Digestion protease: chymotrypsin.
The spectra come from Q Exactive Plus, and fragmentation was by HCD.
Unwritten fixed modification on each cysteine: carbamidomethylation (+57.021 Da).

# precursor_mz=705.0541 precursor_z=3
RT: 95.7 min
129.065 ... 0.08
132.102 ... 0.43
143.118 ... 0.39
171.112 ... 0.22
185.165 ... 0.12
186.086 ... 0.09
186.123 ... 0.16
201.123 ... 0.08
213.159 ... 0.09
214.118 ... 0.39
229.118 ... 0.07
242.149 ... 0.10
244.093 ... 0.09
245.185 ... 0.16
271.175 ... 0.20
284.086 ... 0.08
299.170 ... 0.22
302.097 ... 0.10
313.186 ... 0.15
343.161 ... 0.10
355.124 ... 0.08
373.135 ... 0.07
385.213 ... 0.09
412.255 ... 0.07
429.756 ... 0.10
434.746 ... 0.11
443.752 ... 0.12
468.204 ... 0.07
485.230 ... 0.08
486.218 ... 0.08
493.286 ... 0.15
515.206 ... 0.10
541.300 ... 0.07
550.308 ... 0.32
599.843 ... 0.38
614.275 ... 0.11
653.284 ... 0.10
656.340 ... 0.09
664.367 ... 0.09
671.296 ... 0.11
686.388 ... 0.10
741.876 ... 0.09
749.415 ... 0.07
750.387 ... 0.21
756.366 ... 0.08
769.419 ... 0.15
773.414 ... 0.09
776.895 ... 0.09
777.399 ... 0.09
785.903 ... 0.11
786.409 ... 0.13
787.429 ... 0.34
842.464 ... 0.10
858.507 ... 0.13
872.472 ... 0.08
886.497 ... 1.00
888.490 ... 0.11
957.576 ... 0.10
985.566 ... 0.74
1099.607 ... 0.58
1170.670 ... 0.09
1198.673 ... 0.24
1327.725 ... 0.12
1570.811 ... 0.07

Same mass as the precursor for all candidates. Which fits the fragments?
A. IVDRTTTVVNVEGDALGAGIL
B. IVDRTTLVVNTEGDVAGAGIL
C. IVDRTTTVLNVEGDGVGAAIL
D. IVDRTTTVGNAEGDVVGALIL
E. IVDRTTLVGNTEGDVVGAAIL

(A)

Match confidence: secure
Annotated peaks: 886.497 = b8; 985.566 = b9; 1099.607 = b10; 132.102 = y1; 143.118 = int LG-CO; 214.118 = int VN; 599.843 = b11++; 787.429 = b7; 550.308 = b10++; 1198.673 = b11; 299.170 = int LGAG; 171.112 = int LG; 750.387 = b14++; 186.123 = int VN-CO; 245.185 = y2; 493.286 = b9++; 769.419 = b7-H2O; 313.186 = int VVN; 786.409 = b15++ isotope; 858.507 = a8; 443.752 = b8++; 185.165 = a2; 1327.725 = b12; 785.903 = b15++; 434.746 = b8-H2O++; 957.576 = a9; 302.097 = int EGD; 242.149 = int ALG; 343.161 = int NVE; 686.388 = b6; 385.213 = b7-H2O++; 186.086 = int GAG; 213.159 = b2; 777.399 = b15-NH3++; 664.367 = b12++; 776.895 = b15-H2O++; 741.876 = b14-NH3++; 244.093 = int GDA; 284.086 = int EGD-H2O; 201.123 = int TV; 129.065 = int GA; 1570.811 = b15; 412.255 = int VVNV; 373.135 = int EGDA; 541.300 = b10-H2O++; 229.118 = int VE